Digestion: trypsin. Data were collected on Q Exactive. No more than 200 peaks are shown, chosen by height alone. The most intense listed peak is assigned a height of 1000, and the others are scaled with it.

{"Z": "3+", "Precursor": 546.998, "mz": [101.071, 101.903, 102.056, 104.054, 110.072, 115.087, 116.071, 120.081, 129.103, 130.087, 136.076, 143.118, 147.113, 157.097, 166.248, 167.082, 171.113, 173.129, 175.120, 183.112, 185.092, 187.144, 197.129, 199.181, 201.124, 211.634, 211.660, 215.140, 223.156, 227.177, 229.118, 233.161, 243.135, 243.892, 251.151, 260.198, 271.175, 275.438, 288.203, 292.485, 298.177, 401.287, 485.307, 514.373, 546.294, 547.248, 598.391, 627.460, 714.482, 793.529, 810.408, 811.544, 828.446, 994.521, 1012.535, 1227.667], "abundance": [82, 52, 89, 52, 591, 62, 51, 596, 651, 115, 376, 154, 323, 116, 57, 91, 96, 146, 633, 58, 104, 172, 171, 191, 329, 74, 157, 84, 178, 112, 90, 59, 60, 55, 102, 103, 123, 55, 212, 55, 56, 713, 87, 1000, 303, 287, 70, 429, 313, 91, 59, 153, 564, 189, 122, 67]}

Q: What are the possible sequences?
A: KVGLSIDDPSLLLLR, very strong

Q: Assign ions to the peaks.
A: 129.103 [internal VG-CO] | 143.118 [internal GL-CO] | 157.097 [internal VG] | 167.082 [internal PS-H2O] | 171.113 [internal GL] | 173.129 [internal LS-CO] | 175.120 [y1] | 183.112 [internal LS-H2O] | 185.092 [internal PS] | 199.181 [internal LL-CO] | 201.124 [internal LS] | 227.177 [internal LL] | 229.118 [internal ID] | 271.175 [y2-NH3] | 288.203 [y2] | 298.177 [internal PSL] | 401.287 [y3] | 485.307 [b5] | 514.373 [y4] | 598.391 [b6] | 627.460 [y5] | 714.482 [y6] | 793.529 [y7-H2O] | 811.544 [y7] | 828.446 [b8] | 994.521 [b10-H2O] | 1012.535 [b10]

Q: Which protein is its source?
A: Phage-like element PBSX protein XkdK (xkdK, P54331), residues 63 to 77.

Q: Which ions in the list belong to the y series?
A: y1, y2, y3, y4, y5, y6 and y7.

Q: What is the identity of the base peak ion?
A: The signal at m/z 514.373 corresponds to y4, namely the last 4 residues (LLLR), charge 1+.

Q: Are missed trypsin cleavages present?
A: 1, C-terminal to K1.